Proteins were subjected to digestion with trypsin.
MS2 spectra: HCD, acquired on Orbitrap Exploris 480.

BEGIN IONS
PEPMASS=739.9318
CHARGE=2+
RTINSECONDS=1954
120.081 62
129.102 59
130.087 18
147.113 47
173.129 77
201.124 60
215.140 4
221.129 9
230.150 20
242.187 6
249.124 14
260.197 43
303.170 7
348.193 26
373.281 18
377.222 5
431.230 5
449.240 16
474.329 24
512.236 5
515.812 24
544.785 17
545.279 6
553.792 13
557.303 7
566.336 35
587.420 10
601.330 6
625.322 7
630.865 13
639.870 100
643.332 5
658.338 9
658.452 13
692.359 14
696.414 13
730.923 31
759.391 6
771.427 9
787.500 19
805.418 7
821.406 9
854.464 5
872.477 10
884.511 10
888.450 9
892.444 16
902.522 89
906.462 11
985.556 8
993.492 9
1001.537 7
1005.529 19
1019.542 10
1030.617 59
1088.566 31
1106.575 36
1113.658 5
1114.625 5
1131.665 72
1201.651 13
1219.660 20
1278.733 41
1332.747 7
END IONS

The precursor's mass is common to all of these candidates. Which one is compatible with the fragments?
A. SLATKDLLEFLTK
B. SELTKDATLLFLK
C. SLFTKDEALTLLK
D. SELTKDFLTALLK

Option: C; peptide: SLFTKDEALTLLK. Count the b and y ions that match: 6 for A, 5 for B, 26 for C and 10 for D.

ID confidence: 99%
Fragment assignments: 147.113 (y1+); 260.197 (y2+); 373.281 (y3+); 474.329 (y4+); 587.420 (y5+); 658.452 (y6+); 787.500 (y7+); 902.522 (y8+); 1030.617 (y9+); 515.812 (y9++); 1131.665 (y10+); 566.336 (y10++); 1278.733 (y11+); 639.870 (y11++); 696.414 (y12++); 201.124 (b2+); 348.193 (b3+); 449.240 (b4+); 692.359 (b6+); 821.406 (b7+); 892.444 (b8+); 1005.529 (b9+); 1106.575 (b10+); 553.792 (b10++); 1219.660 (b11+); 1332.747 (b12+); 129.102 (y1-H2O+); 130.087 (y1-NH3+); 242.187 (y2-H2O+); 884.511 (y8-H2O+); 1113.658 (y10-H2O+); 630.865 (y11-H2O++); 431.230 (b4-H2O+); 1088.566 (b10-H2O+); 544.785 (b10-H2O++); 545.279 (b10-NH3++); 1201.651 (b11-H2O+); 601.330 (b11-H2O++); 173.129 (a2+); 730.923 (precursor-H2O++); 215.140 (int. LT); 221.129 (int. FT-CO); 230.150 (int. TK); 249.124 (int. FT); 377.222 (int. FTK); 120.081 (imm(F))